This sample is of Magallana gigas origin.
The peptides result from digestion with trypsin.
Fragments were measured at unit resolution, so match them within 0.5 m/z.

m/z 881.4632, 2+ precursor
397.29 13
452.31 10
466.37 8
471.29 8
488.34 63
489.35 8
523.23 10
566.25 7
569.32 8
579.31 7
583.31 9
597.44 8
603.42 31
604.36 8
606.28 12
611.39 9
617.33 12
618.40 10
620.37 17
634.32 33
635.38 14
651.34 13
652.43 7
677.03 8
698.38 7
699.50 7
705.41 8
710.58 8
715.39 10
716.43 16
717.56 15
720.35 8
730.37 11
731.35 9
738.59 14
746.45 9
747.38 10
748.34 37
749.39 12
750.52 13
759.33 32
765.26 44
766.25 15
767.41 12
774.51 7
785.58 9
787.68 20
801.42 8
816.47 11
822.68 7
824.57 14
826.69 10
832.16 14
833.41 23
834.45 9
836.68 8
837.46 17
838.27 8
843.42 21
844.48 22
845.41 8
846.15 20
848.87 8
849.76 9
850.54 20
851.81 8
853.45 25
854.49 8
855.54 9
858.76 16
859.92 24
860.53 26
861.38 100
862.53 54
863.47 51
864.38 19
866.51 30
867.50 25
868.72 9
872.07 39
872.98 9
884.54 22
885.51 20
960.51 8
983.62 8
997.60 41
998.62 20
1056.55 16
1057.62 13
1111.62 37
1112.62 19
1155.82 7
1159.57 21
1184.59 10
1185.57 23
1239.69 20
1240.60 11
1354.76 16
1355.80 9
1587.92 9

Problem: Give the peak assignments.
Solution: y4 488.34 | y5 603.42 | y6 716.43 | y8 884.54 | y9 997.60 | y10 1111.62 | y11 1239.69 | y11++ 620.37 | y12 1354.76 | y13++ 759.33 | b4 523.23 | b5 651.34 | b6 765.26 | b10 1159.57 | b14 1587.92 | y4-NH3 471.29 | y6-H2O 698.38 | b5-NH3 634.32 | b6-H2O 747.38 | b6-NH3 748.34 | b7-NH3 861.38 | precursor-H2O++ 872.07 | y4 M+1 489.35 | y5 M+1 604.36 | b5-NH3 M+1 635.38 | b5 M+1 652.43 | b6-NH3 M+1 749.39 | b6 M+1 766.25 | b7-NH3 M+1 862.53 | y9 M+1 998.62 | y10 M+1 1112.62 | y11 M+1 1240.60 | y12 M+1 1355.80

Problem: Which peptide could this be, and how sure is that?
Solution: IMYDQNIPALDSILR, probability 0.99

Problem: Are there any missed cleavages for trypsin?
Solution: There are none.

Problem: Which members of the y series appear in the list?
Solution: y4, y5, y6, y8, y9, y10, y11, y12 and y13.

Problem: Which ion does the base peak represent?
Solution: mz=861.38; ion=b7-NH3; description=the first 7 residues (IMYDQNI), charge 1+ after loss of ammonia

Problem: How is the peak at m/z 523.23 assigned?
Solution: m/z 523.23 is assigned as b4, that is, the first 4 residues (IMYD), charge 1+.